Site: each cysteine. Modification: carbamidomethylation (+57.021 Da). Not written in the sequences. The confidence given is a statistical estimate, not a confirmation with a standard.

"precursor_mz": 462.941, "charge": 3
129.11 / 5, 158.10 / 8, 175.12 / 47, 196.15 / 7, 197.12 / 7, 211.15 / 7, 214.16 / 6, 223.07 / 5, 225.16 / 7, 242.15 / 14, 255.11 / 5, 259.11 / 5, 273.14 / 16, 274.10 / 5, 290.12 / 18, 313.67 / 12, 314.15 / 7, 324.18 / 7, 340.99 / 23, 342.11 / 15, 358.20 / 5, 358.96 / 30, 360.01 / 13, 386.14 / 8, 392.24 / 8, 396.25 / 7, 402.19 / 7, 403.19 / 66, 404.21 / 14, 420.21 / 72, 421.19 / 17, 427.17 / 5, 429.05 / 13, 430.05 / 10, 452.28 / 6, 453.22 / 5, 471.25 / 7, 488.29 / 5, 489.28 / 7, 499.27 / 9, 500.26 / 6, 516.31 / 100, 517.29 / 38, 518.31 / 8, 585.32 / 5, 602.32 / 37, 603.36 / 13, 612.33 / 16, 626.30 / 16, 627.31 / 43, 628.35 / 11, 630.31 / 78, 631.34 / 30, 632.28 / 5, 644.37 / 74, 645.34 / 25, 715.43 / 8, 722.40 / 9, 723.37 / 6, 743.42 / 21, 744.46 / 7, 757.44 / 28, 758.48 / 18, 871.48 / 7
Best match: KGSFPLLQILDR, 99%
Calculated mass: 1385.8031 Da
Bond coverage: 8 of 11
Source protein: Cna B-type (Tery_3498, Q10YT6)
Residues: 1016-1027
Species: Trichodesmium erythraeum
Order not shown by the fragments: K1-S3, P5-L6
Peak assignments: 158.10 is a2 or y1-NH3, 175.12 is y1, 255.11 is b3-H2O, 273.14 is b3, 290.12 is y2, 392.24 is a4, 402.19 is b4-H2O, 403.19 is y3, 404.21 is y3 13C, 420.21 is b4, 421.19 is b4 13C, 489.28 is a5, 499.27 is b5-H2O or y4-NH3, 516.31 is y4, 612.33 is b6-H2O, 626.30 is y5-H2O, 627.31 is y5-NH3, 628.35 is y5-NH3 13C, 630.31 is b6 or y11++, 644.37 is y5, 645.34 is y5 13C, 743.42 is b7, 744.46 is b7 13C, 757.44 is y6, 871.48 is b8

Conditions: The sample derives from Trichodesmium erythraeum IMS101. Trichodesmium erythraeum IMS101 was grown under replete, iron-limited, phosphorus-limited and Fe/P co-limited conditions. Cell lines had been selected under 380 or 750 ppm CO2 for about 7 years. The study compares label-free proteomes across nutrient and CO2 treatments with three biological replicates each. Recorded for this sample: strain: IMS101. Digestion was done with trypsin. Source instrument: Orbitrap Fusion. Expect fragment mass errors of up to 0.5 m/z.